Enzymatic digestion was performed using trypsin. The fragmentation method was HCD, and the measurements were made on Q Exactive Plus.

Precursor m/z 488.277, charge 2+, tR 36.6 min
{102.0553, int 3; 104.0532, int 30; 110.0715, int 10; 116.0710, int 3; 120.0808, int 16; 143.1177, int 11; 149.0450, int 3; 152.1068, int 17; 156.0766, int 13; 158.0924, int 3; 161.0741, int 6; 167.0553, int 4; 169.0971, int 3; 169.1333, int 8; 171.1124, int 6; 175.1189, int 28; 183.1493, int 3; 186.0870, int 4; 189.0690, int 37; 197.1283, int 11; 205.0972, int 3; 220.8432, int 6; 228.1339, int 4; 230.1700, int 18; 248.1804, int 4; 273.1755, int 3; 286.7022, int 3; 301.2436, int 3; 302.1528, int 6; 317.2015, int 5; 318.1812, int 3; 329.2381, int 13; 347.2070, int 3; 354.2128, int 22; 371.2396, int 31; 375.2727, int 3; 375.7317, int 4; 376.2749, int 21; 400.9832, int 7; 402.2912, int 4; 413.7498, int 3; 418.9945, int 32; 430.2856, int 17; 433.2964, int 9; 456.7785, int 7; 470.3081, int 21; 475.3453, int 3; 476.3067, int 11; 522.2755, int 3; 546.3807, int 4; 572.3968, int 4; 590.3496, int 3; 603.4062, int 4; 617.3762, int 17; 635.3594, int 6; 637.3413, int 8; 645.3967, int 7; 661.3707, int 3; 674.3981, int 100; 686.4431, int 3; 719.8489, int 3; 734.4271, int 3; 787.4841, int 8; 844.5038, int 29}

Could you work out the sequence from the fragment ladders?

The 2+ precursor at m/z 488.277 corresponds to a neutral mass of 974.539 Da.

The y ladder begins at 19.018 (water plus a proton) and is read from the C-terminus:
y1 175.1189: +156.1011 = R
y3 371.2396: +196.1207 = a gap that could be P + V
y4 470.3081: +99.0685 = V
y5 617.3762: +147.0681 = F
y6 674.3981: +57.0219 = G
y7 787.4841: +113.0860 = L/I
y8 844.5038: +57.0197 = G
The last y ion falls 131.04 short of MH+, which corresponds to M

Reading from the N-terminal end, the b series starts at a proton (1.007):
b2 189.0690: +188.0617 = a gap that could be G + M, or S + T
b3 302.1528: +113.0838 = L/I

Putting the steps together: MGLGFV<gap 196.1207>R. This is not a full sequence. Read L as L or I.

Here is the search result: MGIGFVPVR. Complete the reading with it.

- PV: calculated 196.121, observed 196.1207
Total: 974.537 Da calculated, 974.539 Da from the precursor.

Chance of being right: 0.99
What each peak is:
imm M 104.0532
imm F 120.0808
int GI-CO 143.1177
y1-NH3 158.0924
a2 161.0741
int VP-CO 169.1333
int GI 171.1124
y1 175.1189
b2 189.0690
int VP 197.1283
int GF 205.0972
int GIG 228.1339
b3 302.1528
int IGF 318.1812
y3-NH3 354.2128
y3 371.2396
y4 470.3081
y5 617.3762
y6 674.3981
y7 787.4841
y8 844.5038